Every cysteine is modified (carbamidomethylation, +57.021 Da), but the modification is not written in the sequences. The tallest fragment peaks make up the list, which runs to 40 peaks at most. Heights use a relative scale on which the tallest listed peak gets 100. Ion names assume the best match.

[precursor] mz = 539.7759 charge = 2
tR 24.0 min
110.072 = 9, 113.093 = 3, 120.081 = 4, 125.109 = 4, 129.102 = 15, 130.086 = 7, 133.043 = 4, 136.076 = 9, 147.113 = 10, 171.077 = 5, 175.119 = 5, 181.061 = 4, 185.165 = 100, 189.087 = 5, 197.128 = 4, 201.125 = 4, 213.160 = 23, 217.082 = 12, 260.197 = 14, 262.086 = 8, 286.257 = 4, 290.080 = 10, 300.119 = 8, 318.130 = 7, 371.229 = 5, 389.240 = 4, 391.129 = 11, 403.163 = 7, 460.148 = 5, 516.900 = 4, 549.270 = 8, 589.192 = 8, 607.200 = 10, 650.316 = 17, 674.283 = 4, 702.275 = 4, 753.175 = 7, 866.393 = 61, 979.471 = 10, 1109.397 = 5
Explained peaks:
ion	m/z
a2	185.165
y7	866.393
b2	213.160
y5	650.316
y1-H2O	129.102
y2	260.197
int(SE)	217.082
int(ETC)	391.129
y1	147.113
int(CE)	290.080
y8	979.471
int(TC)	262.086
int(SET-H2O)	300.119
y4	549.270
int(CEI)	403.163
int(SET)	318.130
y1-NH3	130.086
int(SE-CO)	189.087
y3-H2O	371.229
y3	389.240
imm(C(cam))	133.043
int(LS)	201.125
Peptide: VLSETCEIK - very high
Chemical formula: C45H79N11O17S
Precursor error: -0.3 ppm
Bonds covered: 7 of 8
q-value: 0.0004
Organism: Macrostomum lignano
Residues whose order the peaks leave open: S3-E4

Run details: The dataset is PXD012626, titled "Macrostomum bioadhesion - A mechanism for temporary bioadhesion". Sample from Macrostomum lignano. The sample: strain: DV1. The proteins were cleaved with trypsin. The peptide ions were fragmented by HCD; the mass spectrometer was Q Exactive.